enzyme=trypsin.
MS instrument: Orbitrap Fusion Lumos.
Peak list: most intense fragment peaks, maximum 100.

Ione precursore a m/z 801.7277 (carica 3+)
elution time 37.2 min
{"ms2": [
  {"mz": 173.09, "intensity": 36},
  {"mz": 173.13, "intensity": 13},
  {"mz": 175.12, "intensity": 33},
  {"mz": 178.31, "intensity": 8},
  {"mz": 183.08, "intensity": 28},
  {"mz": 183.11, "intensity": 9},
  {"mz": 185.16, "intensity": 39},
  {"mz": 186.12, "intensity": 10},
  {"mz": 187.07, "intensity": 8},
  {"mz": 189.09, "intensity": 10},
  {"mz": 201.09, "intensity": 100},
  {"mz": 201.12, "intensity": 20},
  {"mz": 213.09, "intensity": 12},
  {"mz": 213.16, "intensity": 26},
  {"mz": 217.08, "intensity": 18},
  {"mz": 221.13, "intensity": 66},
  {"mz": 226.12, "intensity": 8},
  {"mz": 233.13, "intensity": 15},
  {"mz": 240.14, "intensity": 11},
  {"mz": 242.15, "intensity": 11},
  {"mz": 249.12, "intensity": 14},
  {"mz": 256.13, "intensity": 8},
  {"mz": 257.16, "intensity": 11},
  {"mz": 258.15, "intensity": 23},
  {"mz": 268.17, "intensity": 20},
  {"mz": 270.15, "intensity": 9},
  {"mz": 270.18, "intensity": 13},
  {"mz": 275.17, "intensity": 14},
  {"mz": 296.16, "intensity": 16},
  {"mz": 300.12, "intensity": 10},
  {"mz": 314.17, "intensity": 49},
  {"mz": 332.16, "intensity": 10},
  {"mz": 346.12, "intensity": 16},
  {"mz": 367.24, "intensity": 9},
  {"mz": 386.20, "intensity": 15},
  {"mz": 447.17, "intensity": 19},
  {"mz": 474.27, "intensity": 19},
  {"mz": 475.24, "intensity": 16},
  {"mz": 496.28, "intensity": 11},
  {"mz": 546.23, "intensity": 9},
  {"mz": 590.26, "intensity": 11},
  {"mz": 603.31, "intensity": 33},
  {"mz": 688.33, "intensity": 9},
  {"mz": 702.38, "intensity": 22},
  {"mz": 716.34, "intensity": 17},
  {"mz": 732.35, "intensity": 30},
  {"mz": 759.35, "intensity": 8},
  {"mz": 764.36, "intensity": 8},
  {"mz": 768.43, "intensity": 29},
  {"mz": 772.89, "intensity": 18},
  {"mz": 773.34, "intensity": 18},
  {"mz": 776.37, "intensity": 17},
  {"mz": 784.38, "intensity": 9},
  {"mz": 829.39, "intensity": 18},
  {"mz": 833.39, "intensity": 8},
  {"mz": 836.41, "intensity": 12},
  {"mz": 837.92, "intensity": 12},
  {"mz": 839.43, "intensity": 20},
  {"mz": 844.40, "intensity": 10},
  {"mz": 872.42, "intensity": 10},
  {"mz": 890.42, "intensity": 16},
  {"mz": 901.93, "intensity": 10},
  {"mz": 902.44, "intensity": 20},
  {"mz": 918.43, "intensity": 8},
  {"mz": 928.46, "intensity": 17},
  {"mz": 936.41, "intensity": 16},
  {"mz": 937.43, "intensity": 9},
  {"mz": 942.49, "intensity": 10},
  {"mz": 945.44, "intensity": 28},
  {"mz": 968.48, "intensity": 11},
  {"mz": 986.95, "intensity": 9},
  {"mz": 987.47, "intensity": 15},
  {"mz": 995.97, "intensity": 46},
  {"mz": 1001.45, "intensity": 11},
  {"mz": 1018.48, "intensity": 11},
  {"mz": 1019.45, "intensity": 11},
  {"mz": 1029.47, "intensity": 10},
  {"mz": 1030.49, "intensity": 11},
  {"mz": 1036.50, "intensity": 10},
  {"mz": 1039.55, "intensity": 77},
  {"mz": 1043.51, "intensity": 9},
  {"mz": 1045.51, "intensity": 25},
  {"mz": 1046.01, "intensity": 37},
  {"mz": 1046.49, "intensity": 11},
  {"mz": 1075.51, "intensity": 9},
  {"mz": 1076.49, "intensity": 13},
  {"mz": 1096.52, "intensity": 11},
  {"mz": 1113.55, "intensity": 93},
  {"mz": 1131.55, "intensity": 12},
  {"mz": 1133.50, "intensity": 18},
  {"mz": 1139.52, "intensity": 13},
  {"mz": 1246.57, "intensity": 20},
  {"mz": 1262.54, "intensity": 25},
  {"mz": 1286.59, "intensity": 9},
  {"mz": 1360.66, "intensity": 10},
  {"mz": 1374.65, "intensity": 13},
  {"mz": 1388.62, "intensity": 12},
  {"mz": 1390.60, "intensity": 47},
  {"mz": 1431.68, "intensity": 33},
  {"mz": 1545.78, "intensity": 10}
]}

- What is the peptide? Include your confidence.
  {"EAIVTSEEIGKDYEHVEAQQK": "almost certain, 99%"}

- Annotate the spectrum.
  173.09: a2
183.08: b2-H2O
201.09: b2
257.16: y2-H2O
258.15: y2-NH3
275.17: y2
296.16: b3-H2O
314.17: b3
346.12: int(SEE)
386.20: y3-NH3
447.17: int(TSEE)
474.27: y4
496.28: b5-H2O
603.31: y5
702.38: y6
716.34: y12^2+
772.89: y13^2+
839.43: y7
901.93: y15^2+
945.44: y16^2+
968.48: y8
986.95: y17-H2O^2+
987.47: y17-NH3^2+
995.97: y17^2+
1036.50: y18-H2O^2+
1045.51: y18^2+
1046.01: y18^2+ 13C
1113.55: y9-H2O
1131.55: y9
1246.57: y10
1374.65: y11
1431.68: y12

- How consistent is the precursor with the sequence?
  The calculated m/z is 801.7273, so the error is +0.5 ppm.

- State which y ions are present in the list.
  y2, y4, y5, y6, y7, y8, y9, y10, y11, y12, y13, y15, y16, y17 and y18.

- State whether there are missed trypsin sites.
  After K11; 1 in total.

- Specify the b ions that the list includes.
  b2 and b3.